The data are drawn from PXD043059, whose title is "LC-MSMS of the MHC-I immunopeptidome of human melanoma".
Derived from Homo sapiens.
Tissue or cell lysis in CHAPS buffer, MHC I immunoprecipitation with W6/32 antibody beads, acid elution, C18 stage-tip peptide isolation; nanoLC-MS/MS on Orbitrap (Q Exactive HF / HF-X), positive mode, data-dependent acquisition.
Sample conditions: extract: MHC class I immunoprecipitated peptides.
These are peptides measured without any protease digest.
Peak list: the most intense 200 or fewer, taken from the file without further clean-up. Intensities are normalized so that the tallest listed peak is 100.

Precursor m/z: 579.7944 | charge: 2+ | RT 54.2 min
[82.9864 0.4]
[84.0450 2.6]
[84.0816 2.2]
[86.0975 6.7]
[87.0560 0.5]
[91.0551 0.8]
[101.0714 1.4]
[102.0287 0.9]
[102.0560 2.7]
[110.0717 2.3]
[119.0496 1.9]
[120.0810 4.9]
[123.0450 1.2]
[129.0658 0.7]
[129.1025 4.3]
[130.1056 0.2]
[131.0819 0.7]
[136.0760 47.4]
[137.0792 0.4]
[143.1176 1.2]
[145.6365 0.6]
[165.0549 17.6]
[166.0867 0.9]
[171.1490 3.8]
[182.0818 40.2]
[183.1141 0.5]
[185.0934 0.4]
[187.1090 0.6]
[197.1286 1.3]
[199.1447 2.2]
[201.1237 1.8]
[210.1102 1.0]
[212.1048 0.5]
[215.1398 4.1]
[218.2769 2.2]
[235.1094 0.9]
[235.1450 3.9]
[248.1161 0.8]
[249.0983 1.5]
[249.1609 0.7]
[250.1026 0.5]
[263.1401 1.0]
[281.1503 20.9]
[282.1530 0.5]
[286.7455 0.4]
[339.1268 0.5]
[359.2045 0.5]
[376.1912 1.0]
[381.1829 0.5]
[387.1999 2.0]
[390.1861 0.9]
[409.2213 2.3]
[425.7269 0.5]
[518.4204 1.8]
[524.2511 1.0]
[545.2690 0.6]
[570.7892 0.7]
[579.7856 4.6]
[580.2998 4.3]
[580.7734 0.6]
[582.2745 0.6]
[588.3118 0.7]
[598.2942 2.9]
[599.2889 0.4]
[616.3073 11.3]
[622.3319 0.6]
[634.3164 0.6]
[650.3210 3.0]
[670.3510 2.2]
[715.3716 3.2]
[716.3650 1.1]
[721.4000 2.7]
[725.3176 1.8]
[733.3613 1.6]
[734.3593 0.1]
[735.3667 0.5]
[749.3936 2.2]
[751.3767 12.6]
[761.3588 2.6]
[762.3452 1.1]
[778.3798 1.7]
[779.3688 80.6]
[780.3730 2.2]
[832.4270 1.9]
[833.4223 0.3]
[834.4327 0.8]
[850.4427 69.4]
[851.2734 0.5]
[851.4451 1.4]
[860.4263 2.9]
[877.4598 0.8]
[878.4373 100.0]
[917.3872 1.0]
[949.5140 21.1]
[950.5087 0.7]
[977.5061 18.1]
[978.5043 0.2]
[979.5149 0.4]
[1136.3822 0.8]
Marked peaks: imm(E-H2O) at 84.0450, a1 at 102.0560, imm(Y) at 136.0760, imm(Y) 13C at 137.0792, internal VV-CO at 171.1490, y1 at 182.0818, internal VV at 199.1447, internal AY at 235.1094, y2-H2O at 263.1401, y2 at 281.1503, y2 13C at 282.1530, a3 at 359.2045, b7-H2O²⁺ at 381.1829, b3 at 387.1999, b7²⁺ at 390.1861, b5 at 545.2690, parent-H2O²⁺ at 570.7892, a6 at 588.3118, b6-H2O at 598.2942, b6 at 616.3073, y6 at 715.3716, a7 at 751.3767, b7-H2O at 761.3588, b7-NH3 at 762.3452, b7 at 779.3688, b7 13C at 780.3730, a8 at 850.4427, a8 13C at 851.4451, b8-H2O at 860.4263, b8 at 878.4373, a9 at 949.5140, b9 at 977.5061, b9 13C at 978.5043
Suggested sequence: ETRGTAYVVY - firm
Modified residues: none
Monoisotopic mass: 1157.5717 Da
Error: +2.2 ppm
Share of listed intensity explained: 80%
Bond coverage: 7 of 9
Protein: Splicing factor 3B subunit 6 (SF3B6, Q9Y3B4)
Protein positions: 55-64
Protein's organism: Homo sapiens
Neutral mass: 1157.574 Da
Order not shown by the fragments: E1-R3